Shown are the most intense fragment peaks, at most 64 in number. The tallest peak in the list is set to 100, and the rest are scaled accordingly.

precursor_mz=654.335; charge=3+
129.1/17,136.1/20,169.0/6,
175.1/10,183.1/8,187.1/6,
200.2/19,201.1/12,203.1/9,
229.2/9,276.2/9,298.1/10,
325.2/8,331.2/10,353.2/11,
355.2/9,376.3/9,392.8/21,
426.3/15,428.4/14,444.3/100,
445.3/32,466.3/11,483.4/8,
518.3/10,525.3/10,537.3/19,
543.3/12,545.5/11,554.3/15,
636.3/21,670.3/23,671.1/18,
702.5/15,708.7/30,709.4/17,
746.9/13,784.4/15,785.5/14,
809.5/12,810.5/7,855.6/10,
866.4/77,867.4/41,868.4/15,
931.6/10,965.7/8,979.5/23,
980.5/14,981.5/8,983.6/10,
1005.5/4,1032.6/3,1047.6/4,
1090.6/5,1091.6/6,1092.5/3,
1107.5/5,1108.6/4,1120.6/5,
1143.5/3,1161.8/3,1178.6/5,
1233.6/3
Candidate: (-17.03)-QAGLLAVM(+15.99)AQLGCYVPAEK, near certain
PTMs: cyclisation to pyroglutamate on the N-terminus and oxidation on M8
Elemental formula: C87H141N21O26S2
Theoretical neutral mass: 1959.9798 Da
Explained intensity: 56%
Protein match: DNA mismatch repair protein Msh6 (Msh6, P54276)
Position in protein: 1144-1162
Protein's organism: Mus musculus
Peak annotations:
276.2	y2
444.3	y4
543.3	y5
809.5	y7
866.4	y8
979.5	y9
1107.5	y10
554.3	y10^2
1178.6	y11
183.1	b2
353.2	b4
466.3	b5
537.3	b6
636.3	b7
129.1	y1-H2O
426.3	y4-H2O
525.3	y5-H2O
1090.6	y10-NH3
545.5	y10-H2O^2
325.2	a4
136.1	immonium Y
445.3	y4 iso1
810.5	y7 iso1
867.4	y8 iso1
980.5	y9 iso1
1108.6	y10 iso1

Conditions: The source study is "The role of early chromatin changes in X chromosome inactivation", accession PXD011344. Sample origin: Mus musculus. Conditions of this sample: strain: TX1072 female embryonic stem cell line or derived clone; material: embryonic stem cell nuclear extract; extract: anti-FLAG immunoprecipitation, on-bead digest. The peptides come from proteins digested with trypsin. Mass spectrometer Orbitrap Fusion, fragmentation HCD. Fragment masses are of low resolution, good to about 0.5 m/z.